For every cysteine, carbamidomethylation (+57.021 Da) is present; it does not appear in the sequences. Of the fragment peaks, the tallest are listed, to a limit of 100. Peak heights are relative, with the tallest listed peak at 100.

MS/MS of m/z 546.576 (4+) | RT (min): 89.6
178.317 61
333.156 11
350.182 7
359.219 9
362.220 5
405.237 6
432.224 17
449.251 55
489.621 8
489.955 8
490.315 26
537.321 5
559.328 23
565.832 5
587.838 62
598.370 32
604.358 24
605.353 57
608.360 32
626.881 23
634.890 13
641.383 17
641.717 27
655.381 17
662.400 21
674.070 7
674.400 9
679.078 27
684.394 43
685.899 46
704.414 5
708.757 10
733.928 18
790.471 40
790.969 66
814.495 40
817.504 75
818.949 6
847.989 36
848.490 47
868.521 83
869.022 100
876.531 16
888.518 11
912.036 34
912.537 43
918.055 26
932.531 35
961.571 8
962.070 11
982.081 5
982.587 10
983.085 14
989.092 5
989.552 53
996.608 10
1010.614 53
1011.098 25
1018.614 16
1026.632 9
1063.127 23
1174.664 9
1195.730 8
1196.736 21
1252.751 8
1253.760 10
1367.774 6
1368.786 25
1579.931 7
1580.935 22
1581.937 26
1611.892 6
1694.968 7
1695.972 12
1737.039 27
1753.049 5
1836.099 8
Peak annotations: {"359.219": "y6(2+)", "1026.632": "y9 +VPI", "634.890": "y12(2+) +GKG", "876.531": "y16(2+)", "1018.614": "y19(2+) +GQV", "362.220": "z3 +VIF", "490.315": "z4 +K", "604.358": "z5 +N", "814.495": "z7 +IP", "1010.614": "z9 +VP", "1195.730": "z11 +KG", "598.370": "z11(2+)", "1252.751": "z12 +G", "626.881": "z12(2+)", "1367.774": "z13 +D", "684.394": "z13(2+)", "1579.931": "z15 +LV", "790.471": "z15(2+)", "868.521": "z16(2+) +R", "918.055": "z17(2+) +V", "982.081": "z18(2+) +Q", "674.070": "z19(3+) +G", "333.156": "b3 +FGQ", "432.224": "b4 +V", "733.928": "b14(2+)", "489.621": "b14(3+)", "350.182": "c3 +FGQ", "449.251": "c4 +V", "605.353": "c5 +R", "817.504": "c7 +LV", "932.531": "c8 +D", "989.552": "c9 +G", "559.328": "c10(2+) +K", "1174.664": "c11 +G", "587.838": "c11(2+)", "685.899": "c13(2+) +VP", "1580.935": "c15 +IP", "790.969": "c15(2+)", "1694.968": "c16 +N", "847.989": "c16(2+)", "912.036": "c17(2+) +K", "608.360": "c17(3+)", "961.571": "c18(2+) +V", "641.383": "c18(3+)", "679.078": "c19(3+) +I", "1196.736": "z11+H", "1253.760": "z12+H", "1368.786": "z13+H", "1737.039": "z16+H", "489.955": "b14(3+) isotope", "641.717": "c18(3+) isotope", "674.400": "z19(3+) isotope", "848.490": "c16(2+) isotope", "869.022": "z16(2+) isotope", "912.537": "c17(2+) isotope", "962.070": "c18(2+) isotope", "982.587": "z18(2+) isotope", "983.085": "z18(2+) 2nd isotope", "1581.937": "c15 isotope", "1695.972": "c16 isotope"}
Shortlist: {"FGQVRLVDGKGVPIPNKVIF": "almost certain"}
Calculated mass: 2182.2626 Da | Cleavages seen: 17 of 19 | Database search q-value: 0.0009 | Source protein: Alpha-2-macroglobulin (A2M, P01023) | Protein positions: 366-385 | Precursor neutral mass: 2182.275 Da | Order taken from the database: L6-V7, V12-P13

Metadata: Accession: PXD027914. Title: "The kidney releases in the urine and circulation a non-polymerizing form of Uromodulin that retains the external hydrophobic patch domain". The material is from Homo sapiens. Conditions of this sample: method: Orbitrap Fusion Lumos, chymotrypsin digest, EThcD. Digestion protease: chymotrypsin. Frag. method: EThcD.